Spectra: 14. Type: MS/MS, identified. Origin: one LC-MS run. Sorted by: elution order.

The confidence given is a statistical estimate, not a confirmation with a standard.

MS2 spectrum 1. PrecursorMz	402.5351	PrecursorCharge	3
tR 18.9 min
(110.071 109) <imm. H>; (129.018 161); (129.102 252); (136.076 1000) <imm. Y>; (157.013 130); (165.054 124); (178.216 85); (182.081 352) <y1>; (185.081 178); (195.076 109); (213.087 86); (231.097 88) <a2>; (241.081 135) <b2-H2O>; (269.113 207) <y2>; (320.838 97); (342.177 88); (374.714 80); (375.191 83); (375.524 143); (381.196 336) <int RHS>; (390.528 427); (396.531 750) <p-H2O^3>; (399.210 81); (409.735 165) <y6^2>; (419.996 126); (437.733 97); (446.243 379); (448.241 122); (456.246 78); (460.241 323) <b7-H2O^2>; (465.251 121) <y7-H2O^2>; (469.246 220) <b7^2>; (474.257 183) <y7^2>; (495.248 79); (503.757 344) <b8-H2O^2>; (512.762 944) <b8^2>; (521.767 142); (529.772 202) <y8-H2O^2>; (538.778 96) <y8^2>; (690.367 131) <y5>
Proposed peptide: EEEKKRHSY - 99%
Protein match: Protein Red (IK, Q13123) | Protein positions: 375-383 | Measured neutral mass: 1204.583 Da

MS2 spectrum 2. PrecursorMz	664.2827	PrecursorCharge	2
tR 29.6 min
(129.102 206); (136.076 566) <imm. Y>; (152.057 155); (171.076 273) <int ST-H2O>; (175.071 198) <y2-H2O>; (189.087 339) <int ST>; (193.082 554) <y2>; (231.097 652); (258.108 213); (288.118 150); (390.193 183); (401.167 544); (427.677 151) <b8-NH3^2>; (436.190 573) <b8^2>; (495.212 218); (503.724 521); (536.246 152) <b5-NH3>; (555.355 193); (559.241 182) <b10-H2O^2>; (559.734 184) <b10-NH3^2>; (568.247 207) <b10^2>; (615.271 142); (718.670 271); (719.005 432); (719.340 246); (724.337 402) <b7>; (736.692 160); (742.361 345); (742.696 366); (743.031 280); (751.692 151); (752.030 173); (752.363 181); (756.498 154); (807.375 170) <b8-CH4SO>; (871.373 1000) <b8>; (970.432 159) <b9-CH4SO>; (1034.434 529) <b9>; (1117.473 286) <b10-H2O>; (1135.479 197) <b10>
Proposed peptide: LSTHNGNM[Oxidation]YTSS - 90%
Protein match: Hydroxymethylglutaryl-CoA synthase, mitochondrial (HMGCS2, P54868) | Protein positions: 374-385 | Measured neutral mass: 1326.551 Da

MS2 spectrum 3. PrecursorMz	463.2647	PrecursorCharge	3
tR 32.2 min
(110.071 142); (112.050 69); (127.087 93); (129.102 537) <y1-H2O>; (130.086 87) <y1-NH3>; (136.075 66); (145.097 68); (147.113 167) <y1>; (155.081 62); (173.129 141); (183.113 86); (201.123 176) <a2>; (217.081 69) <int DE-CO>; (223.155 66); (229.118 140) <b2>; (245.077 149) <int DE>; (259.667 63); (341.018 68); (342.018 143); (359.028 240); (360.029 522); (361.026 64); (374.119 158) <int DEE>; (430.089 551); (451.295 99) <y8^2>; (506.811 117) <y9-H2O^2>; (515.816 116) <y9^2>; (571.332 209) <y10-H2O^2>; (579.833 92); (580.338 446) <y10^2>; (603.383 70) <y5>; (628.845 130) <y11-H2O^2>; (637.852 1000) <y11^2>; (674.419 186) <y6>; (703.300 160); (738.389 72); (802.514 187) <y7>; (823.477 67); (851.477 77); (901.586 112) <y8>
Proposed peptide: LDEEVKAKQSLK - 99%
Protein match: Solute carrier family 2, facilitated glucose transporter member 2 (SLC2A2, P11168) | Protein positions: 250-261 | Measured neutral mass: 1386.772 Da

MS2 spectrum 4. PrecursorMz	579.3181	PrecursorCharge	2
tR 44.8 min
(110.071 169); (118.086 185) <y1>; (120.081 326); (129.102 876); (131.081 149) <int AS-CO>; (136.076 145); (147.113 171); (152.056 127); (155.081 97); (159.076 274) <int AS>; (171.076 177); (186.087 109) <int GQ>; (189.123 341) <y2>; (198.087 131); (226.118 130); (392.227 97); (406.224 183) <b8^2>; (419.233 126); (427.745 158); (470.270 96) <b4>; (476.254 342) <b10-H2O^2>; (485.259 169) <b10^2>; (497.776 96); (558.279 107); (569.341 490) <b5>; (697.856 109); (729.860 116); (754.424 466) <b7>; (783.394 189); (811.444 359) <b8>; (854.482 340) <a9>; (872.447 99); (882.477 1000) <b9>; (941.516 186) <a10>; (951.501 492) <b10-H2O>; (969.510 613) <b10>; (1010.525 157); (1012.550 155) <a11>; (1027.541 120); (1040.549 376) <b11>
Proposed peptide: AERLVGQGASAV - 99%
Protein match: 3-hydroxyacyl-CoA dehydrogenase type-2 (HSD17B10, Q99714) | Protein positions: 27-38 | Measured neutral mass: 1156.622 Da

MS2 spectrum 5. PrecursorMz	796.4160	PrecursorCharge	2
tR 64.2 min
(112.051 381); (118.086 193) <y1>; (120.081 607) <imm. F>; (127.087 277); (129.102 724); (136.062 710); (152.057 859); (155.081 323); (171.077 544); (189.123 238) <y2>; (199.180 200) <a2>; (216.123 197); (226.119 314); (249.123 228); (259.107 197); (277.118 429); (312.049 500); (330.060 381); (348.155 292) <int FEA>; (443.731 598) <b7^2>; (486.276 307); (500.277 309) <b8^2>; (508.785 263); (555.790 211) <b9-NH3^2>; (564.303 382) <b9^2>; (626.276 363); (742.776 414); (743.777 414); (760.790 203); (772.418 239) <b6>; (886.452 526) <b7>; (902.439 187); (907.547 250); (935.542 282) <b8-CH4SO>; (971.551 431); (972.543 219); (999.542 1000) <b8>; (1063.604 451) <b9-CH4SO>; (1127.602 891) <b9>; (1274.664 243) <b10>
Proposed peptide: ILNRM[Oxidation]QNIQFEAV - 99%
Protein match: 17-beta-hydroxysteroid dehydrogenase 13 (HSD17B13, Q7Z5P4) | Protein positions: 280-292 | Measured neutral mass: 1590.817 Da

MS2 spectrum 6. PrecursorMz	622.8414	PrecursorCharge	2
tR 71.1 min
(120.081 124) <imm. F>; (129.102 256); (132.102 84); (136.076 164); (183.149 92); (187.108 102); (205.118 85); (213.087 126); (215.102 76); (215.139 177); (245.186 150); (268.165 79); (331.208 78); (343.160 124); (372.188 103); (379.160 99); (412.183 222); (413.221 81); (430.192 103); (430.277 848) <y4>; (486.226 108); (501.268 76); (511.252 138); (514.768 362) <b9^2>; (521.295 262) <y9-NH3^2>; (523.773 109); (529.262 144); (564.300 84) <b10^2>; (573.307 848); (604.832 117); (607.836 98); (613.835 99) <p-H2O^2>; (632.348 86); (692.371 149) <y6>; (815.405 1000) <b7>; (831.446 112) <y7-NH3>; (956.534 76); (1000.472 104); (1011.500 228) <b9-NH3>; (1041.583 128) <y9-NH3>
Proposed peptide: [Acetyl]-GSPLRFDGRVV - 90%
Protein match: Peroxisomal multifunctional enzyme type 2 (HSD17B4, P51659) | Protein positions: 2-12 | Measured neutral mass: 1243.668 Da

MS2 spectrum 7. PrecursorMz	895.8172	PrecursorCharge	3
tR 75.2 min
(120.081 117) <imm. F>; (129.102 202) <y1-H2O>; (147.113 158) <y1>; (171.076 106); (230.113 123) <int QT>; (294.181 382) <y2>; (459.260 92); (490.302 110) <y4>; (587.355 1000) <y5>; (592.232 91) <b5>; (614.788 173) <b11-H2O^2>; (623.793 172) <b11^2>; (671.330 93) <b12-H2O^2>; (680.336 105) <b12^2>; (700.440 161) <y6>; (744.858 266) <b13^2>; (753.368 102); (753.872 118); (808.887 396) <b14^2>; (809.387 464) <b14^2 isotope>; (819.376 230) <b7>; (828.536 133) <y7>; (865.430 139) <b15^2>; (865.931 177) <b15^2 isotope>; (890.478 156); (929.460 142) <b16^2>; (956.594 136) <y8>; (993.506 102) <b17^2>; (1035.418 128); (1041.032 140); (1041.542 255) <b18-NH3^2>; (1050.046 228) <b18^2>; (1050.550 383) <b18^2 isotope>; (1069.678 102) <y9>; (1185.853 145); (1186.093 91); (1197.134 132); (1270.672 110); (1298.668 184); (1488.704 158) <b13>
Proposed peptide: [Gln->pyro-Glu]-QVDEHARPQTTLEQLQKLPPVFK - 99%
Protein match: 3-ketoacyl-CoA thiolase, mitochondrial (ACAA2, P42765) | Protein positions: 218-240 | Measured neutral mass: 2684.430 Da

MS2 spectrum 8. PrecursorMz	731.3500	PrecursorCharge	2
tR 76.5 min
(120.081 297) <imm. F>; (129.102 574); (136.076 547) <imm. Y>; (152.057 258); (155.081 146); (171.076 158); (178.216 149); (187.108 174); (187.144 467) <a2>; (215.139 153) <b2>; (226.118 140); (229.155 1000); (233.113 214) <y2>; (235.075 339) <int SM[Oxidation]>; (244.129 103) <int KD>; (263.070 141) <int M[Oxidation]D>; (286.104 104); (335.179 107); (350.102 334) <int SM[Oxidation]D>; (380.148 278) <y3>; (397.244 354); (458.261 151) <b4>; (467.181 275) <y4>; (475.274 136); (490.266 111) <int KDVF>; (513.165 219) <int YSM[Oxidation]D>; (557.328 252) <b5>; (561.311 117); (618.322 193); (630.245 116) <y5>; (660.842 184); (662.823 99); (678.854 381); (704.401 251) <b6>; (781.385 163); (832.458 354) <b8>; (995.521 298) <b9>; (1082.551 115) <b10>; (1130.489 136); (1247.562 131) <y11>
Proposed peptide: TLKDVFGAYSM[Oxidation]DV - 99%
Protein match: Cytochrome P450 3A4 (CYP3A4, P08684) | Protein positions: 171-183 | Measured neutral mass: 1460.685 Da

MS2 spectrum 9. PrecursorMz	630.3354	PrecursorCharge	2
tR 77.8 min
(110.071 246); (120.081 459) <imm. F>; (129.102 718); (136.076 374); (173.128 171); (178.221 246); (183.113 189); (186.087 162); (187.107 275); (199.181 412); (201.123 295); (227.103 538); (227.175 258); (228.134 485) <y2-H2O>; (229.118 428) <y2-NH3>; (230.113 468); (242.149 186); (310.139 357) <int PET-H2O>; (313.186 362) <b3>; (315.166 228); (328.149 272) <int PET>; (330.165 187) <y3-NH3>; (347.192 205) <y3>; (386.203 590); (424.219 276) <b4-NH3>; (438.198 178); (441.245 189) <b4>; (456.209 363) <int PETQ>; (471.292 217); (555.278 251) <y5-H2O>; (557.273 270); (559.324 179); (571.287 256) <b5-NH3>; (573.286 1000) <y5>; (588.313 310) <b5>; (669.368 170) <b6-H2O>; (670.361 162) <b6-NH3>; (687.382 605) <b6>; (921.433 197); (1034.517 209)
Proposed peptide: QALQFVPETQV - 99%
Protein match: Cytochrome b-c1 complex subunit 1, mitochondrial (UQCRC1, P31930) | Protein positions: 40-50 | Measured neutral mass: 1258.656 Da

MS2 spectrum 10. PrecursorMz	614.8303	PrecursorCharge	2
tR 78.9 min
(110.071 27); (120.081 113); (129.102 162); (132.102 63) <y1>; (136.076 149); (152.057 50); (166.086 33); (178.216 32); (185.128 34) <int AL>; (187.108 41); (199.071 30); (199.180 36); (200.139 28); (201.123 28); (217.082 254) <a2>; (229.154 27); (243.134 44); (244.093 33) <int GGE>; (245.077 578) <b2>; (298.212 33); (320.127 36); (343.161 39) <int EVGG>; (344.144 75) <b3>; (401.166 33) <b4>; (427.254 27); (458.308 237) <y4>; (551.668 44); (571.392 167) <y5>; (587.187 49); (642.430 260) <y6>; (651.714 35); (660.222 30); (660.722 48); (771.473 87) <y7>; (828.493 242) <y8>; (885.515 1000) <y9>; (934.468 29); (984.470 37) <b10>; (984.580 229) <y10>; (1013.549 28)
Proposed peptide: DEVGGEALGRLL - 99%
Measured neutral mass: 1227.646 Da

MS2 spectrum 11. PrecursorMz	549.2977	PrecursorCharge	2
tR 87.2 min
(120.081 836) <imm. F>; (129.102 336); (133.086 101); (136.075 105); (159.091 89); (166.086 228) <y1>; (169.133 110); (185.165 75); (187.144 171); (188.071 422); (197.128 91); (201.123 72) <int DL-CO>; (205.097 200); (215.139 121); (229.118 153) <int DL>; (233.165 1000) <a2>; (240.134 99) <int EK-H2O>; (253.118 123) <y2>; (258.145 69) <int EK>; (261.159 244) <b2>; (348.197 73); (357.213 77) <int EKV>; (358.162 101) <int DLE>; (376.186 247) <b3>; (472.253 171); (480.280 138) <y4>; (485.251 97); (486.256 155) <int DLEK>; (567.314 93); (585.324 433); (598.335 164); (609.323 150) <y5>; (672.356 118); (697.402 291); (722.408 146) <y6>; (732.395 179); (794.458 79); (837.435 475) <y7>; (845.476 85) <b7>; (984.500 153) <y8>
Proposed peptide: LFDLEKVSF - 99%
Protein match: Phosphatidylinositol 3,4,5-trisphosphate-dependent Rac exchanger 2 protein (PREX2, Q70Z35) | Protein positions: 1342-1350 | Measured neutral mass: 1096.581 Da

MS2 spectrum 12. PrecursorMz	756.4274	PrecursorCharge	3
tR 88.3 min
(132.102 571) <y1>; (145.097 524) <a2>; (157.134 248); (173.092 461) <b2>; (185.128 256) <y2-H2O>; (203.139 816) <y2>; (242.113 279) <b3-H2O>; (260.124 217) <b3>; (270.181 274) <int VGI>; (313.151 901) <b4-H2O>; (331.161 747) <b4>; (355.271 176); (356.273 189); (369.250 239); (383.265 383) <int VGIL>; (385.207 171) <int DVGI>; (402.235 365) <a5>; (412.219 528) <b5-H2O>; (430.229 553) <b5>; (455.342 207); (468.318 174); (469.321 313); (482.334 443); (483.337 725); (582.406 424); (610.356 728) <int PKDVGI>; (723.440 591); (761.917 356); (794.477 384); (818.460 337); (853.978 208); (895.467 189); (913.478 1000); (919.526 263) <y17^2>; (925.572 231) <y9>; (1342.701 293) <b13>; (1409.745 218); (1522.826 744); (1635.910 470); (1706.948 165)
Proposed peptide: TASAVPLAKTDTWPKDVGILAL - 90%
Protein match: Hydroxymethylglutaryl-CoA synthase, mitochondrial (HMGCS2, P54868) | Protein positions: 38-59 | Measured neutral mass: 2266.260 Da

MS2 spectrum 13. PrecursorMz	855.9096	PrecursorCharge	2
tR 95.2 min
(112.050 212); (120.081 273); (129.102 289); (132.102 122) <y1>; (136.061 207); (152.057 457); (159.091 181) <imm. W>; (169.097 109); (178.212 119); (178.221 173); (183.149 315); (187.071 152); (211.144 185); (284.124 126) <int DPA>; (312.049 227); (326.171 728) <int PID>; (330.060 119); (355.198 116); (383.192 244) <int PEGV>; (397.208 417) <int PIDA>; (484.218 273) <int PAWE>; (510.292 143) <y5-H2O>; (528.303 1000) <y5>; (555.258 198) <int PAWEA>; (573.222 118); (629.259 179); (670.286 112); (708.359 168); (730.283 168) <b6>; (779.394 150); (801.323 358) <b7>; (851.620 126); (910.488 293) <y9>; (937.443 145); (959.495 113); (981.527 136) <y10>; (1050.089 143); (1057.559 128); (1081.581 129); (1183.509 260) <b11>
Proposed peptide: MDPAWEAPEGVPIDAI - 90%
Protein match: Phosphoenolpyruvate carboxykinase [GTP], mitochondrial (PCK2, Q16822) | Protein positions: 434-449 | Measured neutral mass: 1709.805 Da

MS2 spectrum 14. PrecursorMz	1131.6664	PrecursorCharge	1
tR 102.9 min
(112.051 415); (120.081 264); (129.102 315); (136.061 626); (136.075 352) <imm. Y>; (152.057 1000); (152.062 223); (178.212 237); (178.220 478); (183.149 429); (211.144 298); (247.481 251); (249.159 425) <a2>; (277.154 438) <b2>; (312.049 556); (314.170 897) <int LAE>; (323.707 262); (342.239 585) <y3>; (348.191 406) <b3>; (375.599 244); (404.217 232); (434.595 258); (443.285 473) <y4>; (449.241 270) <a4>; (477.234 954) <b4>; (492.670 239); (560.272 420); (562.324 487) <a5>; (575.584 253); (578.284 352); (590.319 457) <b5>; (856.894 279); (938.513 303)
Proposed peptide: YLAELVTPIL - 99%
Protein match: Eukaryotic translation initiation factor 4 gamma 1 (EIF4G1, Q04637) | Protein positions: 1339-1348 | Measured neutral mass: 1130.659 Da

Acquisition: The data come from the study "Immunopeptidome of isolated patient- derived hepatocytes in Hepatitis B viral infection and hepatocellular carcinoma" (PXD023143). The sample is from Homo sapiens. Conditions of this sample: extract: HLA-I bound peptides (immunoprecipitation). The peptides under study were measured in the absence of a protease digestion step. Instrument: Orbitrap Fusion Lumos (fragmentation by HCD).